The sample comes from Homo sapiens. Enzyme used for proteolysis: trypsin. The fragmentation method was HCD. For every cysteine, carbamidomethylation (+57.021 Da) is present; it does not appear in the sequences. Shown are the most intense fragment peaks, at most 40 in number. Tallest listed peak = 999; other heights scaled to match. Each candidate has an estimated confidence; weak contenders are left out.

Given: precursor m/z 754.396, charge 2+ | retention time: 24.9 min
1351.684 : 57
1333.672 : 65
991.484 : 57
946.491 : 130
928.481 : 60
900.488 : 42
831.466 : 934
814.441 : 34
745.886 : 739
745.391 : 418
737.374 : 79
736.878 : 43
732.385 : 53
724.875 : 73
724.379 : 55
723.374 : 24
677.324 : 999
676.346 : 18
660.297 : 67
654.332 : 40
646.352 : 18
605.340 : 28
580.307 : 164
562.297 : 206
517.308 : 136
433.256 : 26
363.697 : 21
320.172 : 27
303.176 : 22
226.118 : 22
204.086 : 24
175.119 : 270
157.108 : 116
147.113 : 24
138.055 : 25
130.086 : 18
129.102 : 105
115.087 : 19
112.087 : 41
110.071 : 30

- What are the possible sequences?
  RYLEN(+0.98)GKETLQR
P(correct): 99%

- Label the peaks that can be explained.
  m/z 112.087: R-NH3 immonium
m/z 157.108: y1-H2O
m/z 175.119: y1
m/z 303.176: y2
m/z 320.172: b2
m/z 433.256: b3
m/z 517.308: y4
m/z 562.297: b4
m/z 646.352: y5
m/z 660.297: b5-NH3
m/z 676.346: y11^2+
m/z 677.324: b5
m/z 745.391: precursor-H2O^2+
m/z 745.886: precursor-NH3^2+
m/z 814.441: y7-NH3
m/z 831.466: y7
m/z 928.481: y8-H2O
m/z 946.491: y8
m/z 991.484: b8
m/z 1333.672: b11
m/z 1351.684: y11